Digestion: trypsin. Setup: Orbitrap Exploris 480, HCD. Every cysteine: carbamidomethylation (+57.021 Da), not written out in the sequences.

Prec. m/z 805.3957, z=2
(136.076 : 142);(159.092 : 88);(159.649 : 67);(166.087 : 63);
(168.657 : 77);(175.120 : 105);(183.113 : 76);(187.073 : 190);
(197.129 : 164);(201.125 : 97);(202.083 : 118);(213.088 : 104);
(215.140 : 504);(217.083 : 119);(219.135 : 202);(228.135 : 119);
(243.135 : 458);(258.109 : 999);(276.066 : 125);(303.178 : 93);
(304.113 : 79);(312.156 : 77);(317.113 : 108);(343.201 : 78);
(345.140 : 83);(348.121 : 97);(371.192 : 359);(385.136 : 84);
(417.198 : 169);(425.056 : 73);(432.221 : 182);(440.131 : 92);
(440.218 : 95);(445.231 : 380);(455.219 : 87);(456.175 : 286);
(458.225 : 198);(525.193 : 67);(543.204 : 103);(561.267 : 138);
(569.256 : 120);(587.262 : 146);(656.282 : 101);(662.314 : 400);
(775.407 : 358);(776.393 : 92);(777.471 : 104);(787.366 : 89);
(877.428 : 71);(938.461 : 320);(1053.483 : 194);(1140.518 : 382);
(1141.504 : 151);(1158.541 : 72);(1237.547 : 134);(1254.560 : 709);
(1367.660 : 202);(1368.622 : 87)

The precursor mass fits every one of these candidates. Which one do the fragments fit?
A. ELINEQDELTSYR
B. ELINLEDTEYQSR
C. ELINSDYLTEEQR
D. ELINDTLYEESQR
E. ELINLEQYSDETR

Answer: C (ELINSDYLTEEQR). b and y ions matched: 5 for A, 5 for B, 12 for C, 6 for D and 5 for E.

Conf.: 0.90
Matched peaks: immonium Y 136.076; y1 175.120; internal NS 202.083; a2 215.140; internal IN 228.135; b2 243.135; internal EQ 258.109; y2 303.178; y3 432.221; y4 561.267; y5 662.314; y6 775.407; y7 938.461; y8 1053.483; y9 1140.518; y10-NH3 1237.547; y10 1254.560; y11 1367.660